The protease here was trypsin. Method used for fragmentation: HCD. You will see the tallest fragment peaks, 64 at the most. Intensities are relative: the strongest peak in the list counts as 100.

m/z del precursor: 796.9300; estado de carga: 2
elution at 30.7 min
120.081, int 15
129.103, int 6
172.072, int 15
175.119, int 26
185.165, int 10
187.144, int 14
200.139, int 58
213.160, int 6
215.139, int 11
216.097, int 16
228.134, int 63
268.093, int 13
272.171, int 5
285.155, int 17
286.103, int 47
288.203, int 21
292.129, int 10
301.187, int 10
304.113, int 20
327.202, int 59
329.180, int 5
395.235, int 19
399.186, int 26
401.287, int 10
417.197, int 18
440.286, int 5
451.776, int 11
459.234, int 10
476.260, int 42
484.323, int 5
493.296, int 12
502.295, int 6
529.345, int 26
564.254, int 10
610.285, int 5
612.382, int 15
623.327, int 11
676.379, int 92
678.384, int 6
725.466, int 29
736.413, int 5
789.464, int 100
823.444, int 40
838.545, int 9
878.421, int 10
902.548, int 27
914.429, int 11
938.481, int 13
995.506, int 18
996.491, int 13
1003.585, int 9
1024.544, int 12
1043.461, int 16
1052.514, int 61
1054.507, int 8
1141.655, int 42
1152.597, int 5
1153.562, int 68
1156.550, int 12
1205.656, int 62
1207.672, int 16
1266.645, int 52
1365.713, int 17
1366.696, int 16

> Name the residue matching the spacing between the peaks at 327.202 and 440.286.
They sit 113.084 apart, and that matches leucine or isoleucine (L/I) (residue mass 113.084).

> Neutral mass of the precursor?
Computed: 1591.845 Da. Method: (m/z − 1.00728) × 2.

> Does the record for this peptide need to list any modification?
Yes. The peptide carries the following: deamidation on N8.

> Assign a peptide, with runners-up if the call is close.
1. NIVLTGGN[+0.9840]SLFPGFR (prob. 0.99)

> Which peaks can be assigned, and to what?
mz,ion
120.08,immonium F
175.12,y1
200.14,a2
216.10,int TGG
228.13,b2
327.20,b3
329.18,int LTGG
440.29,b4
459.23,y4-NH3
476.26,y4
623.33,y5
736.41,y6
823.44,y7
1052.51,y10
1153.56,y11
1266.65,y12
1365.71,y13

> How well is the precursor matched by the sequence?
Error +6.0 ppm vs. calculated m/z 796.9252.

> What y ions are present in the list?
y1, y4, y5, y6, y7, y10, y11, y12 and y13.